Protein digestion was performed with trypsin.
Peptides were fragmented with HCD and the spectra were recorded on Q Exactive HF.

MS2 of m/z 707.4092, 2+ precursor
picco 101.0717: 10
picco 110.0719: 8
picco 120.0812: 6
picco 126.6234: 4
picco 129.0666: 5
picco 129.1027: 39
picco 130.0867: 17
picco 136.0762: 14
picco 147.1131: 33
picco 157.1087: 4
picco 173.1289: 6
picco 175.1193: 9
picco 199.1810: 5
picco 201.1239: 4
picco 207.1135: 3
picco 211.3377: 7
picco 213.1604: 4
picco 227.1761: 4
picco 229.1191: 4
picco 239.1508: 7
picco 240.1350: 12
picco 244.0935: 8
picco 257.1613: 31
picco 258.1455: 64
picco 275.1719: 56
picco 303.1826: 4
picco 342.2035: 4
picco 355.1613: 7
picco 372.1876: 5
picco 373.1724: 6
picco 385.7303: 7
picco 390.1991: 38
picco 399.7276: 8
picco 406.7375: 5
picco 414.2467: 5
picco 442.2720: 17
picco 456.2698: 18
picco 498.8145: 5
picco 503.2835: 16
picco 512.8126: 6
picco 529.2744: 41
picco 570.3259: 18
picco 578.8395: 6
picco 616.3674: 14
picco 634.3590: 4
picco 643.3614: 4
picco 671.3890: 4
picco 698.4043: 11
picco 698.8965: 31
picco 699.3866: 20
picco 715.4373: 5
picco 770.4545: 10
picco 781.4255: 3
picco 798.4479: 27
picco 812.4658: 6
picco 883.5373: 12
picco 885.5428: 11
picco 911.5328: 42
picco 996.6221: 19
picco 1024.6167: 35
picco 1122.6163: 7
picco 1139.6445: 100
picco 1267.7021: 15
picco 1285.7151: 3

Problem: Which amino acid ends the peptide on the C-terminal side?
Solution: The residue is lysine (K).

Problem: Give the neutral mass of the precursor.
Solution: First m/z − 1.00728, then × 2: 1412.804 Da.

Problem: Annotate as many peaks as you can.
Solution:
mz,ion
147.1131,y1
275.1719,y2
390.1991,y3
503.2835,y4
616.3674,y5
715.4373,y6
885.5428,y8
414.2467,b3
529.2744,b4
699.3866,b6
798.4479,b7
399.7276,b7^2
911.5328,b8
456.2698,b8^2
1024.6167,b9
512.8126,b9^2
1139.6445,b10
570.3259,b10^2
1267.7021,b11
634.3590,b11^2
129.1027,y1-H2O
130.0867,y1-NH3
257.1613,y2-H2O
258.1455,y2-NH3
372.1876,y3-H2O
373.1724,y3-NH3
781.4255,b7-NH3
1122.6163,b10-NH3
671.3890,a6
770.4545,a7
883.5373,a8
996.6221,a9
698.4043,parent-H2O^2
698.8965,parent-NH3^2
199.1810,internal LI-CO
201.1239,internal ID-CO
213.1604,internal IV
227.1761,internal LI
229.1191,internal ID
244.0935,internal DQ
342.2035,internal LID
101.0717,imm Q

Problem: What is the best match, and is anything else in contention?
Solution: RKEDGIVLIDQK, 99%

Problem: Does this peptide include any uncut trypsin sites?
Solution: The number of missed sites is 2: after R1 and K2.

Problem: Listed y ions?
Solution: y1, y2, y3, y4, y5, y6 and y8.